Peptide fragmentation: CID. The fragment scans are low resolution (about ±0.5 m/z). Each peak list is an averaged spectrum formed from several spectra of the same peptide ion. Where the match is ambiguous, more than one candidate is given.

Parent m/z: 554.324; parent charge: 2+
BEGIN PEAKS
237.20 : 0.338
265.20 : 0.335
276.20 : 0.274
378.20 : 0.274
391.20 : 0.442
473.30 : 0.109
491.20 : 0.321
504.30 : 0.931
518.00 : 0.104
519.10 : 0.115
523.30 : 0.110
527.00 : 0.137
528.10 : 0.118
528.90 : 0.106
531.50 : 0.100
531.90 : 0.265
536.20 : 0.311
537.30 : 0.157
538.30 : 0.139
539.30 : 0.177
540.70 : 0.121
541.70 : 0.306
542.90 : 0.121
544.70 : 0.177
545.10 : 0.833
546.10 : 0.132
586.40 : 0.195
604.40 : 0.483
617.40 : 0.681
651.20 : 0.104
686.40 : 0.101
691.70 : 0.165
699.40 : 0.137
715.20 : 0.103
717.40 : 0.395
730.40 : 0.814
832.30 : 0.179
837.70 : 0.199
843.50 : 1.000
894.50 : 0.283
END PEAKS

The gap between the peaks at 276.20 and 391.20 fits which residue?
Gap 115.00: aspartate (D), residue mass 115.03.

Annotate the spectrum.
[(237.20, "a2"), (265.20, "b2"), (276.20, "y2"), (378.20, "b3"), (391.20, "y3"), (473.30, "b4-H2O"), (491.20, "b4"), (504.30, "y4"), (545.10, "parent-H2O(2+)"), (586.40, "b5-H2O"), (604.40, "b5"), (617.40, "y5"), (699.40, "b6-H2O"), (717.40, "b6"), (730.40, "y6"), (843.50, "y7")]

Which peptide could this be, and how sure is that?
TYILLIDTR (very strong)

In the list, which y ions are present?
y2, y3, y4, y5, y6 and y7.